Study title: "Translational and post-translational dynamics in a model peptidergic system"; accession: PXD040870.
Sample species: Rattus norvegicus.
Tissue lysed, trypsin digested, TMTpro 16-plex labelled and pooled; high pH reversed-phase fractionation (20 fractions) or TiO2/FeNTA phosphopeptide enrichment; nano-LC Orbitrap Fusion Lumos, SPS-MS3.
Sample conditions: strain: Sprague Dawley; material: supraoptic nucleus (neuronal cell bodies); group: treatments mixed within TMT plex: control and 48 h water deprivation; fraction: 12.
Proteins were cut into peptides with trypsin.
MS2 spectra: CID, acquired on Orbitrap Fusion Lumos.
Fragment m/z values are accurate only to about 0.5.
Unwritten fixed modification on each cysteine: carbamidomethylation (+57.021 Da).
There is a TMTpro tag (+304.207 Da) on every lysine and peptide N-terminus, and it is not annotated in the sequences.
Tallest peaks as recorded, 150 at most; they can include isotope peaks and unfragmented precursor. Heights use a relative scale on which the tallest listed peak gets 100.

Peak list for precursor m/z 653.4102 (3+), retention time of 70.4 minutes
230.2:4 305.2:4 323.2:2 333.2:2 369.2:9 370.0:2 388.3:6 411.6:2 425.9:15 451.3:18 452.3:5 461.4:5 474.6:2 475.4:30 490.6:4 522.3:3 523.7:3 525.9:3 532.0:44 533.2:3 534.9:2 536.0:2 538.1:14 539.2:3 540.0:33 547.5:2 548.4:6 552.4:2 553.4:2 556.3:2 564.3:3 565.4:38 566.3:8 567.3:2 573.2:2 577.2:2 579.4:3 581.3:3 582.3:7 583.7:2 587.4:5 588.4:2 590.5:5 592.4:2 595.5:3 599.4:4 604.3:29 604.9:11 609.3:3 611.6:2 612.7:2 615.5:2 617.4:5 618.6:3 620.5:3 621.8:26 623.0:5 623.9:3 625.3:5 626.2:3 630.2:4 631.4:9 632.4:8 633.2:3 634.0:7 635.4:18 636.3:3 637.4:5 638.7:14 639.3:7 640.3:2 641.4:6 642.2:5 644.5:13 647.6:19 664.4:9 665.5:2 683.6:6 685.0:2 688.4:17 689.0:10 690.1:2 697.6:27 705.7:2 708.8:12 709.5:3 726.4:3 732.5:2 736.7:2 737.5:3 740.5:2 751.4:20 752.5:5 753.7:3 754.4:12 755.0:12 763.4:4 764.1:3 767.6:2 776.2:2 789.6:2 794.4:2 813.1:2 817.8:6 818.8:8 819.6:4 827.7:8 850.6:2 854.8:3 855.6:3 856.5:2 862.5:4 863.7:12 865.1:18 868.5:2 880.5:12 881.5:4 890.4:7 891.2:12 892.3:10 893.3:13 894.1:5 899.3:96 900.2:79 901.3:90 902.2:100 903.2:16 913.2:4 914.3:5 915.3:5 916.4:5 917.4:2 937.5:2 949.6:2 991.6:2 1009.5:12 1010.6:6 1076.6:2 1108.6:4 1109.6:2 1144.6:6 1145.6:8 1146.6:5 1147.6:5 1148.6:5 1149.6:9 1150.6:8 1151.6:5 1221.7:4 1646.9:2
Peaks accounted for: b1(2+) 369.2; b2(2+) 425.9; y1 451.3; y1 iso1 452.3; b3(2+) 475.4; b4(2+) 540.0; y2 565.4; y2 iso1 566.3; b5(2+) 604.3; y8(2+) 611.6; y3 664.4; y3 iso1 665.5; b7-H2O(2+) 688.4; b7(2+) 697.6; a1 709.5; b1 737.5; y4 751.4; y4 iso1 752.5; b8(2+) 754.4; y5 880.5; y5 iso1 881.5; b3 949.6; y6 1009.5; y6 iso1 1010.6; y7 1108.6; y7 iso1 1109.6; y8 1221.7
Putative peptide: KLVEESVNK
Match confidence: 99%
Mods: only the fixed ones | Elemental formula: C69[13C]21H155N15[15N]6O25 | Monoisotopic mass: 1957.2030 Da | Matched intensity: 24% | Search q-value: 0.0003 | Residues whose order the peaks leave open: none